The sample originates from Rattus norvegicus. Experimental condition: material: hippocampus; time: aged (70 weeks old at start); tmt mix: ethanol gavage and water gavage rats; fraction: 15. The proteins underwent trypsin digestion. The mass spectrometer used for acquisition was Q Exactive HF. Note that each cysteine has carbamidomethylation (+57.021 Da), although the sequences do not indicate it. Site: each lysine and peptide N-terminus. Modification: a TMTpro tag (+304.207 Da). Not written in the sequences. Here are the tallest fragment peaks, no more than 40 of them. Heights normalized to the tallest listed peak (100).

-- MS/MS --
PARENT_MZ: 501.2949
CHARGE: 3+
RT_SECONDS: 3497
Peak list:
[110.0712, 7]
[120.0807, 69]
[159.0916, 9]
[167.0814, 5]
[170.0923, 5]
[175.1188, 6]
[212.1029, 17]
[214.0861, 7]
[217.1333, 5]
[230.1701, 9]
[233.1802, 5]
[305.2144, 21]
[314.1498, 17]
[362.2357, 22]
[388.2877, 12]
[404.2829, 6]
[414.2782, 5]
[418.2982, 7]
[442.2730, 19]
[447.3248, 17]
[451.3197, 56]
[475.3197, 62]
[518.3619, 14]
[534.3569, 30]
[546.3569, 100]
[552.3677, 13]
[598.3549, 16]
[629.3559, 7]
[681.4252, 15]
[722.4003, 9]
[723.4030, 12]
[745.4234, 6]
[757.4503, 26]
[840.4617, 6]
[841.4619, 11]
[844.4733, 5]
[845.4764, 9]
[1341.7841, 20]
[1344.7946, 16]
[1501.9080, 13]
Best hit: GIAPNFM(+15.99)K (0.90) / GLAPNFM(+15.99)K (0.10)
Modified residues: oxidation on M7
Molecular formula: C56[13C]14H114N12[15N]4O17S
Precursor error: +0.6 ppm
Neutral mass: 1500.863 Da
Fragment ions, taking the likeliest candidate:
451.3197 y(1)
598.3549 y(2)
745.4234 y(3)
362.2357 b(1)
475.3197 b(2)
546.3569 b(3)
757.4503 b(5)
534.3569 y(2)-CH4SO
681.4252 y(3)-CH4SO
447.3248 a(2)
518.3619 a(3)
212.1029 internal PN
120.0807 Imm-F
305.2144 intact tag